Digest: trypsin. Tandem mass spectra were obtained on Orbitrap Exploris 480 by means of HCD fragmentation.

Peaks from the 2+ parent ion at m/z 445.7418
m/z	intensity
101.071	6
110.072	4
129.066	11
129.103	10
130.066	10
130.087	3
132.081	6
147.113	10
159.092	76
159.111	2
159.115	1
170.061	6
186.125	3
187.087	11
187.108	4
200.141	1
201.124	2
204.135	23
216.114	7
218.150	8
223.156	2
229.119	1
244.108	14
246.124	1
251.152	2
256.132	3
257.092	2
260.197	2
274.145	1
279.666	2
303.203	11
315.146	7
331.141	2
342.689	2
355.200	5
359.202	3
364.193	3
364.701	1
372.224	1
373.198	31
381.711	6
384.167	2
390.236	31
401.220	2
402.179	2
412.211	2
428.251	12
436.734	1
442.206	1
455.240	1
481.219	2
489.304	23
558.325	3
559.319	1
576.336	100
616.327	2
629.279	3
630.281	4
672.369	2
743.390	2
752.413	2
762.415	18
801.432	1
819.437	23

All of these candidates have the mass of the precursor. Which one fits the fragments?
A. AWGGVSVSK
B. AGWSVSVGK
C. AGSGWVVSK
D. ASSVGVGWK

Candidate B.

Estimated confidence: 0.99
Labelled peaks:
101.071	a2
129.066	b2
129.103	y1-H2O
130.087	y1-NH3
147.113	y1
159.092	imm W
186.125	y2-H2O
187.108	y2-NH3
204.135	y2
216.114	internal GW-CO
244.108	internal GW
279.666	y6-H2O++
303.203	y3
315.146	b3
331.141	internal GWS
372.224	y4-H2O
373.198	y7-NH3++
381.711	y7++
384.167	b4-H2O
390.236	y4
401.220	y8-H2O++
402.179	b4
436.734	precursor-H2O++
489.304	y5
558.325	y6-H2O
576.336	y6
762.415	y7
801.432	y8-H2O
819.437	y8